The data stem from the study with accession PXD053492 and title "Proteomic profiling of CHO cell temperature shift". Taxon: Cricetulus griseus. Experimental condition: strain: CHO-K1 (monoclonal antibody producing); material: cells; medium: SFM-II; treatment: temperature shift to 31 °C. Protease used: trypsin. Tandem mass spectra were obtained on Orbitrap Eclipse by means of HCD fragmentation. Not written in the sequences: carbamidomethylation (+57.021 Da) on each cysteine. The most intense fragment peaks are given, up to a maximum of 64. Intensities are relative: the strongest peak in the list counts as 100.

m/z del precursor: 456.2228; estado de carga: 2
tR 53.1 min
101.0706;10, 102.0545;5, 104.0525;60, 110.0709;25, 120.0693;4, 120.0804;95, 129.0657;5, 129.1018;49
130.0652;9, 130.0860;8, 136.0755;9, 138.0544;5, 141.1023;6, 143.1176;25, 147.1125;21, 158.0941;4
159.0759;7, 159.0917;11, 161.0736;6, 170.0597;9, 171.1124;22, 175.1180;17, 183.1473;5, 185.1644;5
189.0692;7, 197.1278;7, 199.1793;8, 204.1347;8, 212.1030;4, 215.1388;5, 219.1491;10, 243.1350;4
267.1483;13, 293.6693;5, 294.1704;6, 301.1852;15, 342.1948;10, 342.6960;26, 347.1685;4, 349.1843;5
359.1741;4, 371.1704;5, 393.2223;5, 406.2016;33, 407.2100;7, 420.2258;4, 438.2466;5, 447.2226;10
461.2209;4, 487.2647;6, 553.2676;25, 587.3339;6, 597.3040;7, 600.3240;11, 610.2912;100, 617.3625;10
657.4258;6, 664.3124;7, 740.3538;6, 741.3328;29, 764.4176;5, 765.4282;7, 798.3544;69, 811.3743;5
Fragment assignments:
175.1180: y1
349.1843: y3
406.2016: y4
553.2676: y5
610.2912: y6
741.3328: y7
371.1704: y7(2+)
798.3544: y8
171.1124: b2
359.1741: b4
158.0941: y1-NH3
143.1176: a2
447.2226: prec-H2O(2+)
161.0736: internal GM-CO
189.0692: internal GM
104.0525: imm M
120.0804: imm F
Peptide matches:
#1 LGMGFGSSR | 0.99
Molecular formula: C38H62N12O12S
Mass error: -2.2 ppm
Explained intensity: 55%
Bonds covered: 7 of 8
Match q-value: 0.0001
Stretches of unproven order: none